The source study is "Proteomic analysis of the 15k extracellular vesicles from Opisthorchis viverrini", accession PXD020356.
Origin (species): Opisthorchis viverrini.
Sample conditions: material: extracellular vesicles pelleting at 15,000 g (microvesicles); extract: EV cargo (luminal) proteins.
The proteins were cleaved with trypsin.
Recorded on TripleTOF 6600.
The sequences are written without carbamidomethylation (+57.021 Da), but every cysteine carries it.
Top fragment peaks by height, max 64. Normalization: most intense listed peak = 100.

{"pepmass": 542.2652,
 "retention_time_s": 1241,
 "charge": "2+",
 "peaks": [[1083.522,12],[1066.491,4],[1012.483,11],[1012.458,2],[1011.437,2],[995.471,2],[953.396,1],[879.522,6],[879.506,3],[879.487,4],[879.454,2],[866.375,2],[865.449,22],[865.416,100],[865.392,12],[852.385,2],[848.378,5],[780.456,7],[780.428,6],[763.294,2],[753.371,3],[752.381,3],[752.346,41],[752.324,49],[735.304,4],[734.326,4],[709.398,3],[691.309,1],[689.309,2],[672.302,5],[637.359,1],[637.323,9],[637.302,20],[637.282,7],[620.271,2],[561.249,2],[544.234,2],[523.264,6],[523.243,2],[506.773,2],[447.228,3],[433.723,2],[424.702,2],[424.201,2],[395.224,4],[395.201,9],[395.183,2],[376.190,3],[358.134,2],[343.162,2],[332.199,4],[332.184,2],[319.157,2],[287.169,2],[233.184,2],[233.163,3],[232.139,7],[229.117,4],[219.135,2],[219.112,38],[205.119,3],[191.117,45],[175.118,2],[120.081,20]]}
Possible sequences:
- AFLDNQYGR, probability 99%
Modified residues: none
Molecular formula: C48H70N14O15
Calculated monoisotopic mass: 1082.5145 Da
Precursor mass error: +1.2 ppm
Explained intensity: 67%
Species: Opisthorchis viverrini
Neutral mass: 1082.516 Da
Explained peaks:
120.081  imm. F
175.118  y1
191.117  a2
219.112  b2
229.117  internal LD
232.139  y2
319.157  y5(2+)
332.199  b3
343.162  internal LDN
358.134  internal DNQ
395.201  y3
424.201  y7-H2O(2+)
424.702  y7-NH3(2+)
447.228  b4
523.264  y4
544.234  b5-NH3
620.271  y5-NH3
637.302  y5
672.302  b6-NH3
734.326  y6-H2O
735.304  y6-NH3
752.324  y6
848.378  y7-NH3
852.385  b7
865.416  y7
995.471  y8-NH3
1012.483  y8
1083.522  prec